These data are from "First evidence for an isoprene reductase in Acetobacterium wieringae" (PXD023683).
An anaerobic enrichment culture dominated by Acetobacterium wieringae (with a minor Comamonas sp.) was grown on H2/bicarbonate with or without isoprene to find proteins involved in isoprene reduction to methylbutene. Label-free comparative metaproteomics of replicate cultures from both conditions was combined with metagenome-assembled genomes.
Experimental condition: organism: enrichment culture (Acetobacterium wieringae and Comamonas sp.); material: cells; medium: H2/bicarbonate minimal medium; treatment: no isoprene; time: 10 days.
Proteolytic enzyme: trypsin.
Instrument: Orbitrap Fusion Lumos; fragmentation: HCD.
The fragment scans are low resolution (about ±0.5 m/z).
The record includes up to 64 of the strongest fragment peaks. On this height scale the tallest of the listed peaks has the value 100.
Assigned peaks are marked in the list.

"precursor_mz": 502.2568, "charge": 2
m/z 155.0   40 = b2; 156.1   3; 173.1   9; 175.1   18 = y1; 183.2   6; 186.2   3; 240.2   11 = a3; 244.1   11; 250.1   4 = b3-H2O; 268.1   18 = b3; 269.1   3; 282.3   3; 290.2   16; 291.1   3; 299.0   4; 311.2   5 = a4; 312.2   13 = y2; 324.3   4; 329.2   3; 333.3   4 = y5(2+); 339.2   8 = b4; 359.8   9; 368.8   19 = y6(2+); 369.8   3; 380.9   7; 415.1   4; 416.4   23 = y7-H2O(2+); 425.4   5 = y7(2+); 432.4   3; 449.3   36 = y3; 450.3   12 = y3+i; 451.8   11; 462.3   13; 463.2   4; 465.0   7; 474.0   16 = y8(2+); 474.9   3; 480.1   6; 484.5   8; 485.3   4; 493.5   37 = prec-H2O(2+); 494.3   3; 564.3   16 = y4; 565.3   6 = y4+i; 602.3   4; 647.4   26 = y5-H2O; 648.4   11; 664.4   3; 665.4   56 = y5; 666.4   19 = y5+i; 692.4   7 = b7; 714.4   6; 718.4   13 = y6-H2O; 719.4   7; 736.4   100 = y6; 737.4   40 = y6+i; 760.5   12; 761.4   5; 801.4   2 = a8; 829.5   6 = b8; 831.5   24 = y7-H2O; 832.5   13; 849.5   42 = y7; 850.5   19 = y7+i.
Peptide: GPIATDHHR
Match confidence: 0.99
Molecular formula: C42H66N16O13 | Backbone bonds with an ion: 8 of 8 | Neutral mass: 1002.499 Da | Order not fixed by the main ion series: none